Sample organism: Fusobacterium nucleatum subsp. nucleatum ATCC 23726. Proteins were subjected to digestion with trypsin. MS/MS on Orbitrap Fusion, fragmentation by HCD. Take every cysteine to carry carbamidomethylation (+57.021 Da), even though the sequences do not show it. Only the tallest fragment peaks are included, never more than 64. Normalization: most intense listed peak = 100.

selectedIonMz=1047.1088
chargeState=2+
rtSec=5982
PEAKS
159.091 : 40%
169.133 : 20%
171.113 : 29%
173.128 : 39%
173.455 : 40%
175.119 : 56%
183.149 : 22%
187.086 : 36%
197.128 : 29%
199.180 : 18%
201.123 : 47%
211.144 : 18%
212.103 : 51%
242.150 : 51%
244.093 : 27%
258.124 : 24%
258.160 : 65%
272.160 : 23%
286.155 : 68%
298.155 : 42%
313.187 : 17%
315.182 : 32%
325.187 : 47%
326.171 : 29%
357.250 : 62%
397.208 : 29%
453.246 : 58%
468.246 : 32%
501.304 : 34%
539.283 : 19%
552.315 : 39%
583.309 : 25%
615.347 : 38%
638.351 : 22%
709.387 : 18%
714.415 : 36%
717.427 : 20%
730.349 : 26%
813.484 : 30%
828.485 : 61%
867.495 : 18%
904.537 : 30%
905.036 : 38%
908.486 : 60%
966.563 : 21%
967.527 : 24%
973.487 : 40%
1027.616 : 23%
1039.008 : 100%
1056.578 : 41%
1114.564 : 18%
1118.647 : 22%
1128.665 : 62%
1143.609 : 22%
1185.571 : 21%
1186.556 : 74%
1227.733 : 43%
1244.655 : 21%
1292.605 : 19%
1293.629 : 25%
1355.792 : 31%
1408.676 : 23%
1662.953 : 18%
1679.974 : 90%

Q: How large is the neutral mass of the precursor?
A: First m/z − 1.00728, then × 2: 2092.203 Da.

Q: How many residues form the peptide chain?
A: It contains 19 residues.

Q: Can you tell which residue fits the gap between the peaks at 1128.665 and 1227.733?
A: The separation is 99.068, consistent with valine (V) at residue mass 99.068.

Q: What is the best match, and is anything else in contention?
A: VWKPNLQVTTLVVNGSPIK
Confidence: 0.99

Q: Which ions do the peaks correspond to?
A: 1679.97 [y16+] | 286.16 [b2+] | 258.16 [a2+] | 1128.67 [y11+] | 357.25 [y3+] | 453.25 [PNLQ internal] | 325.19 [PNL internal] | 1227.73 [y12+] | 159.09 [Imm-W] | 552.32 [PNLQV internal] | 905.04 [y17++ isotope] | 615.35 [y6+] | 714.42 [y7+] | 501.30 [y5+] | 1355.79 [y13+] | 904.54 [y17++] | 813.48 [y8+] | 1027.62 [y10+] | 1662.95 [y16-NH3+] | 313.19 [VVN internal]

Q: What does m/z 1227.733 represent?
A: The signal at m/z 1227.733 is annotated y12+: the last 12 residues (VTTLVVNGSPIK), charge 1+.

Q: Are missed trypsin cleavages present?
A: It has none.

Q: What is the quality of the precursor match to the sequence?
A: The deviation from the calculated m/z of 1047.1095 is -0.7 ppm.